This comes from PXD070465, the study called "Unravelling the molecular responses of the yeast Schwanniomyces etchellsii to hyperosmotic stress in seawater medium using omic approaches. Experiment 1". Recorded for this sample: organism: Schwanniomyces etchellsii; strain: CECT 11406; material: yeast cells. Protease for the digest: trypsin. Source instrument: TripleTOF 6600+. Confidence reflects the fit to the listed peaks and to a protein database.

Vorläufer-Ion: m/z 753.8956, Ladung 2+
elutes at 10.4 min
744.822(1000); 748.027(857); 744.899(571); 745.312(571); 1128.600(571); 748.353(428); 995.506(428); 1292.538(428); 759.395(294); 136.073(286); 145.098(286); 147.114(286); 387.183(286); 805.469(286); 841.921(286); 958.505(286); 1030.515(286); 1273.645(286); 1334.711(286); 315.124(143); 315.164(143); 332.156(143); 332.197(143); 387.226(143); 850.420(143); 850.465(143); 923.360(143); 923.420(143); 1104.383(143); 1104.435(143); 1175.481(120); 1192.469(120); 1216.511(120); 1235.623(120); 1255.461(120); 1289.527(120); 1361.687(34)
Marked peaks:
* 147.114 = y1 +K
* 805.469 = y7
* 1235.623 = y11
* 1334.711 = y12 +V
* 387.183 = b4
* 958.505 = b9
* 1128.600 = b11 +GI
* 145.098 = a2
* 744.899 = p-H2O++
Leading candidate: ATVDTVDKQGIMTK - 90%
Mods: none
Formula: C63H111N17O23S
Calculated monoisotopic mass: 1505.7759 Da
Matched intensity: 29%
Cleavages seen: 7 of 13
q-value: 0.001
Observed mass: 1505.777 Da
Stretches of unproven order: A1-T2, T5-D7, K8-Q9, G10-I11, M12-T13